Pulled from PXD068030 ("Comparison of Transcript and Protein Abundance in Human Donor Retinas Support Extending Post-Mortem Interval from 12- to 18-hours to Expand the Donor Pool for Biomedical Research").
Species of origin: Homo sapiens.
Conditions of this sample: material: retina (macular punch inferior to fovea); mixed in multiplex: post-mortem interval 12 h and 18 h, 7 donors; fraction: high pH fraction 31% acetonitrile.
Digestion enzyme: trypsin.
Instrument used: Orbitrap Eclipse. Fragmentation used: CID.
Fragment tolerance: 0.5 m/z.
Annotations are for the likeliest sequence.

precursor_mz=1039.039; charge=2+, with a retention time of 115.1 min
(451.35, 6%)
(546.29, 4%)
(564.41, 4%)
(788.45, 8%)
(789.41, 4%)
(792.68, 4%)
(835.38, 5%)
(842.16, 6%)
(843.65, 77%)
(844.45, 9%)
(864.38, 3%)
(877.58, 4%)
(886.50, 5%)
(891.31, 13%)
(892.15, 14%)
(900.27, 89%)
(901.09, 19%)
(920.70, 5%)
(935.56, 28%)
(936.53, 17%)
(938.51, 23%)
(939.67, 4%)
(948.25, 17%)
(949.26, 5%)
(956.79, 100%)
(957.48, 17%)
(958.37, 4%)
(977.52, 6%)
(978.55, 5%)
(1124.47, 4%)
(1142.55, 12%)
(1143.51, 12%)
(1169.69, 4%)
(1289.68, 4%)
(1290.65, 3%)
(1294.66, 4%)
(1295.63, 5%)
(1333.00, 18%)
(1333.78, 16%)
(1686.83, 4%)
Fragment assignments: b5 = 935.56; b5 M+1 = 936.53; y9 = 1142.55; b4 = 788.45; b8 = 1294.66; y10 = 1289.68; b4 M+1 = 789.41; b2 = 546.29; y9-H2O = 1124.47; y10 M+1 = 1290.65
Call: (tmtpro)-QLNQFPDFNNYLIF
Estimated confidence: very likely
Lower-ranked matches: nothing close
Modified residues: a TMTpro tag on the N-terminus
Elemental formula: C93[13C]7H142N20[15N]2O26
Theoretical neutral mass: 2076.0641 Da
Matched intensity: 15%
Cleavages seen: 4 of 13
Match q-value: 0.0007
Source protein: Transportin-2 (TNPO2, O14787)
Neutral mass: 2076.063 Da